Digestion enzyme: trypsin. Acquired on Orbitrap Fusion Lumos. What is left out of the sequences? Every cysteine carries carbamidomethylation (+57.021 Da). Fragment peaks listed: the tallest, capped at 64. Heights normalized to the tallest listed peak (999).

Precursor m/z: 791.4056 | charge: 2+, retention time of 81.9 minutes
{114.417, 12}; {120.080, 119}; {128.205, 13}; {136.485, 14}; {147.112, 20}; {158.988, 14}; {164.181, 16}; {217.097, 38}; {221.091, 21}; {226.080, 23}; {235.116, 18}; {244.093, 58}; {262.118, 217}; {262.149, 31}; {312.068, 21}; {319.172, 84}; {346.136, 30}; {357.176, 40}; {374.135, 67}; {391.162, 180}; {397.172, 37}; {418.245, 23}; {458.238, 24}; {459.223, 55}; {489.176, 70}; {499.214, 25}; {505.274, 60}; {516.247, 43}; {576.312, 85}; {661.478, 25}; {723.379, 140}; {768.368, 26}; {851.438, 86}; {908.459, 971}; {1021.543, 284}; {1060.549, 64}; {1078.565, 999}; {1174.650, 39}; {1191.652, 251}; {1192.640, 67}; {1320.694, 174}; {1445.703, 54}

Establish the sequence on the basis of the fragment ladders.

Neutral mass 1580.797 Da (precursor m/z 791.4056, 2+).

In the y series, reading runs from the C-terminus and begins at water plus a proton (19.018):
y 319.172: +300.154 = unidentified residues
y 418.245: +99.073 = V
y 505.274: +87.029 = S
y 576.312: +71.038 = A
y 723.379: +147.067 = F
y 851.438: +128.059 = Q
y 908.459: +57.021 = G
y 1021.543: +113.084 = L/I
y 1078.565: +57.022 = G
y 1191.652: +113.087 = L/I
y 1320.694: +129.042 = E
Mass difference, last y ion to MH+: 261.11 = possibly F + N

Beginning at a proton (1.007), read the b ions from the N-terminus:
b2 262.118: +261.111 = possibly F + N
b3 391.162: +129.044 = E

These singly charged ions give only part of the sequence: [261.111]ELGLGQFASV[300.154]. L = Leu or Ile.

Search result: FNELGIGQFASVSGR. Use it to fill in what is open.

261.111 = FN (calculated 261.111)
300.154 = SGR (calculated 300.155)
Calculated mass 1580.795 Da; observed 1580.797 Da.

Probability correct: 0.99
Fragment ions:
* 120.080 = immonium F
* 226.080 = int(NE-H2O)
* 244.093 = int(NE)
* 262.118 = b2
* 319.172 = y3
* 357.176 = int(NEL)
* 374.135 = b3-NH3
* 391.162 = b3
* 418.245 = y4
* 505.274 = y5
* 576.312 = y6
* 723.379 = y7
* 851.438 = y8
* 908.459 = y9
* 1021.543 = y10
* 1060.549 = y11-H2O
* 1078.565 = y11
* 1191.652 = y12
* 1320.694 = y13